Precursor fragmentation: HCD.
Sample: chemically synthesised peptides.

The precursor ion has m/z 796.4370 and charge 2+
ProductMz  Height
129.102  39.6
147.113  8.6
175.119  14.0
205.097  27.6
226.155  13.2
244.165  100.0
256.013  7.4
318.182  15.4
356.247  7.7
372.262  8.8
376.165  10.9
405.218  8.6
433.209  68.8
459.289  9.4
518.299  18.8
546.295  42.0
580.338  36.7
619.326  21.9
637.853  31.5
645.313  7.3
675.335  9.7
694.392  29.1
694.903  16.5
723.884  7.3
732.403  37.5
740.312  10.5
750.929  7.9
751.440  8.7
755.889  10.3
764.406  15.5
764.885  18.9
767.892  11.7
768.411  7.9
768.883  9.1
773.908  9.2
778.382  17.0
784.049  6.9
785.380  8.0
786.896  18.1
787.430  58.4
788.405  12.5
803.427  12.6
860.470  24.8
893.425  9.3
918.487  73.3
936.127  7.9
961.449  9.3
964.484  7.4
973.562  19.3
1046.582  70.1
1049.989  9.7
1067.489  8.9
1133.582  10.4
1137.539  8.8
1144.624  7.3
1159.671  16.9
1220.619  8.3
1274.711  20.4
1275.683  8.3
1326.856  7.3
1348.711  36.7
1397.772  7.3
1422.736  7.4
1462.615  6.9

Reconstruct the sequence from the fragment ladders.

Since the precursor at m/z 796.4370 has charge 2+, its neutral mass is 1590.859 Da.

Reading from the C-terminal end, the y series starts at water plus a proton (19.018):
y1 147.113: +128.095 = K
y2 244.165: +97.052 = P
y3 372.262: +128.097 = K
y4 459.289: +87.027 = S
y5 619.326: +160.037 = C(+57.02)
y6 732.403: +113.077 = L/I
y7 918.487: +186.084 = W
y8 1046.582: +128.095 = K
y9 1159.671: +113.089 = L/I
y10 1274.711: +115.040 = D
Step from the last y ion to MH+: 317.16 = a gap of unknown composition

b series (read from the N-terminus; start 1.007, a proton):
b2 205.097: +204.090 = maybe F + G; order not shown
b3 318.182: +113.085 = L/I
b4 433.209: +115.027 = D
b5 546.295: +113.086 = L/I
b7 860.470: +314.175 = maybe K + W; order not shown
b8 973.562: +113.092 = L/I
b9 1133.582: +160.020 = C(+57.02)
b10 1220.619: +87.037 = S
b11 1348.711: +128.092 = K
From the last b ion up to MH+ less water: 225.15 = maybe K + P; order not shown

What the steps support is <204.090>LDLKWLC[+57.0215]SKPK; they leave the rest open. Each L may be isoleucine.

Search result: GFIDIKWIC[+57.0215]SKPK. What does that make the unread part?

The gap of 204.090 is GF, calculated 204.090.
Calculated mass 1590.859 Da; observed 1590.859 Da.

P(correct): 99%
Matched peaks: 129.102 y1-18; 147.113 y1; 205.097 b2; 226.155 y2-18; 244.165 y2; 318.182 b3; 372.262 y3; 376.165 int C[+57.0215]SK; 405.218 a4; 433.209 b4; 459.289 y4; 518.299 a5; 546.295 b5; 580.338 y9(2+); 619.326 y5; 637.853 y10(2+); 694.392 y11(2+); 732.403 y6; 787.430 precursor-18(2+); 860.470 b7; 918.487 y7; 973.562 b8; 1046.582 y8; 1133.582 b9; 1159.671 y9; 1220.619 b10; 1274.711 y10; 1348.711 b11